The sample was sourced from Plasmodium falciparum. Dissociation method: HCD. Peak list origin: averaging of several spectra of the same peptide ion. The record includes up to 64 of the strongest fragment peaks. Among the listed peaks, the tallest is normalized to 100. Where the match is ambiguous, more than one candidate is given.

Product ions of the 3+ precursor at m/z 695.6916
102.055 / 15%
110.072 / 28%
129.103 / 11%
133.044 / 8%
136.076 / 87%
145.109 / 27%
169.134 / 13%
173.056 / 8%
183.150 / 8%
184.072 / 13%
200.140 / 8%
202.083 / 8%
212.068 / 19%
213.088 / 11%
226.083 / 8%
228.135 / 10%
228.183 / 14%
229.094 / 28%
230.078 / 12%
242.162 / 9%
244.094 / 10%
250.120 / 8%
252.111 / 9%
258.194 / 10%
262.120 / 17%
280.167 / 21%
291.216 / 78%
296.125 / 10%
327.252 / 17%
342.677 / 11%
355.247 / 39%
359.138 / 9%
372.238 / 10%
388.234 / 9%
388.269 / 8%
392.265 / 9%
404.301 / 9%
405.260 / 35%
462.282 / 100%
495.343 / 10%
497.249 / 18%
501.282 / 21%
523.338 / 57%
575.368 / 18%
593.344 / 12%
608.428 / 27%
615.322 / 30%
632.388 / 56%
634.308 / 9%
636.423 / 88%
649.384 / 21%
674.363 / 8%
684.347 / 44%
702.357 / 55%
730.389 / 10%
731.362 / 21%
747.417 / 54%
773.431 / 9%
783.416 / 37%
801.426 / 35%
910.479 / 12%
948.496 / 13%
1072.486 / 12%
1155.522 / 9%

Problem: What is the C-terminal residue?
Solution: Lysine, written K.

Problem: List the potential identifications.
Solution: (itraq4)-LNENSVFNNYNGIGNK(itraq4)
Confidence in the match: 99%

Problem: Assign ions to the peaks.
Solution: 291.216 -> y1 | 405.260 -> y2 | 462.282 -> y3 | 575.368 -> y4 | 632.388 -> y5 | 258.194 -> b1 | 372.238 -> b2 | 501.282 -> b3 | 615.322 -> b4 | 702.357 -> b5 | 801.426 -> b6 | 948.496 -> b7 | 388.234 -> y2-NH3 | 684.347 -> b5-H2O | 783.416 -> b6-H2O | 674.363 -> a5 | 773.431 -> a6 | 184.072 -> int. NS-H2O | 202.083 -> int. NS | 226.083 -> int. NE-H2O | 228.135 -> int. GIG | 229.094 -> int. NN | 244.094 -> int. NE | 262.120 -> int. FN | 102.055 -> imm. E | 136.076 -> imm. Y | 145.109 -> cleaved tag

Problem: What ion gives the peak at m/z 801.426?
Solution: At m/z 801.426 the ion is b6, which denotes the first 6 residues (LNENSV), charge 1+.

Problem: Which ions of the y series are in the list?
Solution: y1, y2, y3, y4 and y5.

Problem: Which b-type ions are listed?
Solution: b1, b2, b3, b4, b5, b6 and b7.